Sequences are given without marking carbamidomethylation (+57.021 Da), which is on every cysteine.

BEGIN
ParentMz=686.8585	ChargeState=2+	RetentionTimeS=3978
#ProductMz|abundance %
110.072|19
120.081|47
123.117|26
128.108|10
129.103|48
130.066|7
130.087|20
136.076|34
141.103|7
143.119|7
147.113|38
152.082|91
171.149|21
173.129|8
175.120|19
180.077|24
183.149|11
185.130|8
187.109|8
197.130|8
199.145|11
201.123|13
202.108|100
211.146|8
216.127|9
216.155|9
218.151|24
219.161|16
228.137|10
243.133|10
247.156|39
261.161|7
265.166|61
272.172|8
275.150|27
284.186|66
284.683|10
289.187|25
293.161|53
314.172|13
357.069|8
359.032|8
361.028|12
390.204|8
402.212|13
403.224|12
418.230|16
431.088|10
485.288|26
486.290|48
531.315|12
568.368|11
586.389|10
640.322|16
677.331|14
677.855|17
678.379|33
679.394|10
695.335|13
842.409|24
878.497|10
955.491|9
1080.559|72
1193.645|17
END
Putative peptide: [+42.0106]-HISDTVFLEAAK 85% / something unlisted 15%
Precursor error: -0.7 ppm
Share of listed intensity explained: 54%
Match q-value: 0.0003
Taxon: Mus musculus
Peaks accounted for: a1 = 152.082, y10 = 1080.559, a2 = 265.166, b2 = 293.161, y1-H2O = 129.103, imm. F = 120.081, y1 = 147.113, y6 = 678.379, b2-H2O = 275.150, y3 = 289.187, b7 = 842.409, b1 = 180.077, y2 = 218.151, y1-NH3 = 130.087, imm. H = 110.072, y11 = 1193.645, precursor-H2O++ = 677.855, y4 = 418.230, b6-H2O = 677.331, y2-NH3 = 201.123, b6 = 695.335, internal-LEA = 314.172, y5 = 531.315, y8 = 878.497, internal-LE = 243.133, b8 = 955.491, internal-FLE = 390.204, internal-FL = 261.161

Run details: Species of origin: Mus musculus. Jejunum enterocyte lysates (Triton X-100/NP40); lactose-agarose pull-down with on-bead trypsin/LysC digestion, or Gal3-His Ni-NTA pull-down, SDS-PAGE band, in-gel digestion, StageTip desalting; nanoLC-MS/MS on Q Exactive HF-X or Orbitrap Fusion. The sample: strain: C57BL/6; material: jejunum enterocytes. Protease used: trypsin. Dissociation method: HCD.